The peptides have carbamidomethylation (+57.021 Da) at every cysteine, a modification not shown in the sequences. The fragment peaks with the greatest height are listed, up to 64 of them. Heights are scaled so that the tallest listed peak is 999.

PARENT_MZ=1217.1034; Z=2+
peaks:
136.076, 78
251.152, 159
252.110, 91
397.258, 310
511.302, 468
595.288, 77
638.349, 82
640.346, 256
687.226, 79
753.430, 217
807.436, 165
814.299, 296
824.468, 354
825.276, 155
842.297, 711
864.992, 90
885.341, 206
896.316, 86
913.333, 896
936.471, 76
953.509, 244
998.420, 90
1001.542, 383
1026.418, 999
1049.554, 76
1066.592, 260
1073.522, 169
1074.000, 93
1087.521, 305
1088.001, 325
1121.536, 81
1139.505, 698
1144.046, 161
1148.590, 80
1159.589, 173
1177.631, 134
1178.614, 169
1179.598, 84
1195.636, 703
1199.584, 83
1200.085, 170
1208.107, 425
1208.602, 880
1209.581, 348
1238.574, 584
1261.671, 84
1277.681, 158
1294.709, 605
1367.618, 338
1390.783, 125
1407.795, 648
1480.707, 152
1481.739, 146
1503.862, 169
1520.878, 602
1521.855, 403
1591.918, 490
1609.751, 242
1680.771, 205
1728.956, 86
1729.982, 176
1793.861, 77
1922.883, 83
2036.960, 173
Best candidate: DSNDGSEHALLVELEALENHLK (very strong)
Modified residues: none
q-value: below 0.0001
Protein match: Glutathione S-transferase DHAR1, mitochondrial (DHAR1, Q9FWR4)
Species: Arabidopsis thaliana
Observed mass: 2432.192 Da
Order taken from the database: S2-D4, G5-E7, H20-L21
Fragment ions:
251.15: int. HL
252.11: int. NH
397.26: y3
511.30: y4
640.35: y5
687.23: b7-H2O
753.43: y6
807.44: y7-NH3
814.30: a8
824.47: y7
825.28: b8-NH3
842.30: b8
864.99: y15²⁺
885.34: a9
896.32: b9-NH3
913.33: b9
953.51: y8
998.42: a10
1001.54: y18²⁺
1026.42: b10
1066.59: y9
1139.51: b11
1144.05: b21²⁺
1159.59: y21²⁺
1177.63: y10-H2O
1178.61: y10-NH3
1195.64: y10
1208.11: parent-H2O²⁺
1208.60: parent-NH3²⁺
1238.57: b12
1277.68: y11-NH3
1294.71: y11
1367.62: b13
1407.80: y12
1480.71: b14
1503.86: y13-NH3
1520.88: y13
1591.92: y14
1609.75: b15
1680.77: b16
1793.86: b17
2036.96: b19

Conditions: Species of origin: Arabidopsis thaliana. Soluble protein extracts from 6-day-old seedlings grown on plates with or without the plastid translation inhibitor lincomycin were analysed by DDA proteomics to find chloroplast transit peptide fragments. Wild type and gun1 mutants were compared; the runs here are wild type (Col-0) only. The sample: strain: Col-0; genotype: wild type; material: seedlings (cotyledons); treatment: lincomycin; time: 6 days after sowing; extract: soluble protein fraction. Proteolysis: trypsin. Measurements were performed with Q Exactive as the instrument.